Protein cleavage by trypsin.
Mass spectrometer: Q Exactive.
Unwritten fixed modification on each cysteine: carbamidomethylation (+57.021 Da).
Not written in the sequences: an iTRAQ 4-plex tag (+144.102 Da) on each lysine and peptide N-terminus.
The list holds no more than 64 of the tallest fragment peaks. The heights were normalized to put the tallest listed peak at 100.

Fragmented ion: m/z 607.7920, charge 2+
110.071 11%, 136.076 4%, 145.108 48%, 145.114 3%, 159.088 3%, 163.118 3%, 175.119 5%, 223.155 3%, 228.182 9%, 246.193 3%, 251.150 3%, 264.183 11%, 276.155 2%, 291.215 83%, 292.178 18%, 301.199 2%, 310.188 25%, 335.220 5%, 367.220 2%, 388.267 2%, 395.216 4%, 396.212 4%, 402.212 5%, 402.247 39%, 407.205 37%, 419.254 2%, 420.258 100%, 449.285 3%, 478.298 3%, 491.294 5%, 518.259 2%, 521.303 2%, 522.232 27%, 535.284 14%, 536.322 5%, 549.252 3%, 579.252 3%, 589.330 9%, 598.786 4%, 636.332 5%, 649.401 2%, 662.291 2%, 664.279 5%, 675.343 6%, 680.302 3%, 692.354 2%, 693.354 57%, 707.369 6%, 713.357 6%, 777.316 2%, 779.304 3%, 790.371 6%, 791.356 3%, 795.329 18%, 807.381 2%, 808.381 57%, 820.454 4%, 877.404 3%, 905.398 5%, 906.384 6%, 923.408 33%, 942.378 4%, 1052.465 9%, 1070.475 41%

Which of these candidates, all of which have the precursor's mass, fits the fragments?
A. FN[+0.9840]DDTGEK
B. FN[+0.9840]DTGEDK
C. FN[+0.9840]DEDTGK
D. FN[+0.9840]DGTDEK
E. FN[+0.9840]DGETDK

Answer: D (FN[+0.9840]DGTDEK). Tally of matched b and y ions: 9 for A, 9 for B, 8 for C, 13 for D and 9 for E.

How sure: 0.99
Marked peaks:
145.108	whole tag
264.183	a1
291.215	y1
292.178	b1
402.247	y2-H2O
407.205	b2
420.258	y2
518.259	y3-NH3
522.232	b3
535.284	y3
579.252	b4
598.786	precursor-H2O^2
636.332	y4
662.291	b5-H2O
675.343	y5-H2O
680.302	b5
693.354	y5
777.316	b6-H2O
790.371	y6-H2O
791.356	y6-NH3
795.329	b6
808.381	y6
905.398	y7-H2O
906.384	y7-NH3
923.408	y7